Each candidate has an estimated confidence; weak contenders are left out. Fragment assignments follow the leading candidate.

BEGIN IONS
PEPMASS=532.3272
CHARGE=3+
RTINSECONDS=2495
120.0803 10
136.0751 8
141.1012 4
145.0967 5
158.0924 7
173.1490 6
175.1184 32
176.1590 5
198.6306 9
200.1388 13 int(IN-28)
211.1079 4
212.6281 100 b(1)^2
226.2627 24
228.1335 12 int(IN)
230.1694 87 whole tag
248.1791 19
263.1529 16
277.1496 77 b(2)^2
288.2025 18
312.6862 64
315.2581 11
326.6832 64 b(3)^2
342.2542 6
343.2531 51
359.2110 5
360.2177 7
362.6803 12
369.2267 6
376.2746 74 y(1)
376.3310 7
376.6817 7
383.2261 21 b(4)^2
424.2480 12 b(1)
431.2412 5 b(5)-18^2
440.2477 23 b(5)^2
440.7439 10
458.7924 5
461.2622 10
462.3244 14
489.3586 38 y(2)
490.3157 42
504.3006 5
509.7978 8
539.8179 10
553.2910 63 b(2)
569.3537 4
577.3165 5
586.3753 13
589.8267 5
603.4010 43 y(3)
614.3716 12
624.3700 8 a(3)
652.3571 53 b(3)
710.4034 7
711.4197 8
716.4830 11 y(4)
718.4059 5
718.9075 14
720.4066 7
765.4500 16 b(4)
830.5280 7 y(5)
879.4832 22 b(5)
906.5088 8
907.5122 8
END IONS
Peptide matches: {"[TMT6plex]-H[Carbamidomethyl]EVININLK[TMT6plex]": 0.90}
Precursor error: -0.7 ppm
Intensity explained: 58%
Bond coverage: 8 of 8
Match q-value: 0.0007
Protein: Glutathione S-transferase omega-1 (GSTO1, P78417)
Protein positions: 49-57
Protein's organism: Homo sapiens
Residues the ladder does not order: none

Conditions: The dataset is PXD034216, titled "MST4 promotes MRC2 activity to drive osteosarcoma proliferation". The sample was taken from Homo sapiens. Recorded for this sample: strain: SaOS-2; material: osteosarcoma cells; tmt mix: MST4 overexpression and empty vector control, three replicates each. The digestion used trypsin. The spectra come from Orbitrap Fusion, and fragmentation was by HCD.